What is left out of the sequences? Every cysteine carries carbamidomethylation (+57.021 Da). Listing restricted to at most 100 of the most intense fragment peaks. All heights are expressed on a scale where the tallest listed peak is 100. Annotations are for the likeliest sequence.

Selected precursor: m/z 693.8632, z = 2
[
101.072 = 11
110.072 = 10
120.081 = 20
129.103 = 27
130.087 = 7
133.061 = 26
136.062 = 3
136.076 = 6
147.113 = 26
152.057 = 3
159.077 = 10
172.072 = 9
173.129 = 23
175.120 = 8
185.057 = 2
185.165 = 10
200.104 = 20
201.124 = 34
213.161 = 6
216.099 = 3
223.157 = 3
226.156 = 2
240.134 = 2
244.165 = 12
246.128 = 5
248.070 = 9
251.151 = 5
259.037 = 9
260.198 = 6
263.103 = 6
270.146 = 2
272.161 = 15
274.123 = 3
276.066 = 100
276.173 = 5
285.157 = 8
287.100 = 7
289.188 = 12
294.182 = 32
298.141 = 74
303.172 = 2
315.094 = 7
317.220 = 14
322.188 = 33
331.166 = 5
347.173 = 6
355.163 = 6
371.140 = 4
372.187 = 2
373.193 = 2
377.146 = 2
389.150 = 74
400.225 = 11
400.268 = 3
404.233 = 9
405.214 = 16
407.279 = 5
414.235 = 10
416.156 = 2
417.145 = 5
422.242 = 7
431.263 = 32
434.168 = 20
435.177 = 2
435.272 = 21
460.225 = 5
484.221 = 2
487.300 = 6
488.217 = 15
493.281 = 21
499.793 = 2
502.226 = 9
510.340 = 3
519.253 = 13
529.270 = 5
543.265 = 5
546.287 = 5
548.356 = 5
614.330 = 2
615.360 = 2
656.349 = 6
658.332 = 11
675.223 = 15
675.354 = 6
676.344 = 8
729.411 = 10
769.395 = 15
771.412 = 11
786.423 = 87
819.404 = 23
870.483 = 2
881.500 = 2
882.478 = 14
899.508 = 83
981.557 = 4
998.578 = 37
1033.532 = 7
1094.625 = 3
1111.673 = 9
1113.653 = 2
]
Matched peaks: 276.066 -> b2, 786.423 -> y7, 899.508 -> y8, 389.150 -> b3, 998.578 -> y9, 129.103 -> y1-18, 147.113 -> y1, 488.217 -> b4, 769.395 -> y7-17, 882.478 -> y8-17, 244.165 -> y2, 101.072 -> Imm-Q, 185.165 -> int LV-28, 172.072 -> int GN, 248.070 -> a2, 285.157 -> int IGN, 130.087 -> y1-17, 213.161 -> int LV, 487.300 -> y4, 460.225 -> a4, 246.128 -> int CL-28, 981.557 -> y9-17, 371.140 -> b3-18, 216.099 -> int QS, 274.123 -> int CL, 400.268 -> y3, 373.193 -> int CLV, 499.793 -> y9^2, 226.156 -> y2-18, 615.360 -> y5, 881.500 -> y8-18
Peptide call: DCLVIGNQSRPK (0.99)
PTMs: only the fixed ones
Elemental formula: C57H99N19O19S
Error: +2.4 ppm
Bonds covered: 9 of 11
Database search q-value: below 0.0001
Source protein: 5-oxoprolinase (NCU04569, V5INS7)
Position in protein: 107-118
Observed mass: 1385.712 Da

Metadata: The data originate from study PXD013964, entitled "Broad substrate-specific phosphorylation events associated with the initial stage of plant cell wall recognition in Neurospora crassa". The sample was prepared from Neurospora crassa. The sample: strain: FGSC 2489; genotype: wild type; medium: Vogel's salts, pre-grown on 2% sucrose; treatment: cellobiose; dose: 0.5%; time: 2 minute. The sample was digested using trypsin. Instrument: Q Exactive.